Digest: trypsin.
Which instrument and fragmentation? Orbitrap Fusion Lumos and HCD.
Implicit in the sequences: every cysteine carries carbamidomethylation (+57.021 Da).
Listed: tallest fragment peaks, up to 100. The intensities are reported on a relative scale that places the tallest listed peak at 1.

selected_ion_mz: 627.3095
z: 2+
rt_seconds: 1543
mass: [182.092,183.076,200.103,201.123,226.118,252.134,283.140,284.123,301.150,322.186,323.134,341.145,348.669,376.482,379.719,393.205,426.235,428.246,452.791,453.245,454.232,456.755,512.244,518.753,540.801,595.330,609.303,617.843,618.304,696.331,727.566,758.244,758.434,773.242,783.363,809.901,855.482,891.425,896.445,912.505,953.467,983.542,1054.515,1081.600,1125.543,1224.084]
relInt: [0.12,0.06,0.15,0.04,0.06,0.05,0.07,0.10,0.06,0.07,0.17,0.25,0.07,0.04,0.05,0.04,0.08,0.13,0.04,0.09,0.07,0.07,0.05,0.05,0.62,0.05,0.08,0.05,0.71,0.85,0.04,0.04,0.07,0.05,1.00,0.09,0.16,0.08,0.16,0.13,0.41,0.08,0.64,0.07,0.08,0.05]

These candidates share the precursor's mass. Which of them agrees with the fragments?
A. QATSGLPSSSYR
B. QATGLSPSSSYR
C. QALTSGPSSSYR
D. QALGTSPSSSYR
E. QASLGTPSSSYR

(B)

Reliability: 0.99
Peak annotations: 783.363 y7; 696.331 y6; 618.304 precursor-H2O++; 1054.515 y10; 953.467 y9; 341.145 b4-NH3; 896.445 y8; 200.103 b2; 182.092 b2-H2O; 284.123 b3-NH3; 453.245 b5-H2O; 1125.543 y11; 348.669 y6++; 283.140 b3-H2O; 454.232 b5-NH3; 301.150 b3; 183.076 b2-NH3; 512.244 y4; 518.753 y10-H2O++; 201.123 int. LS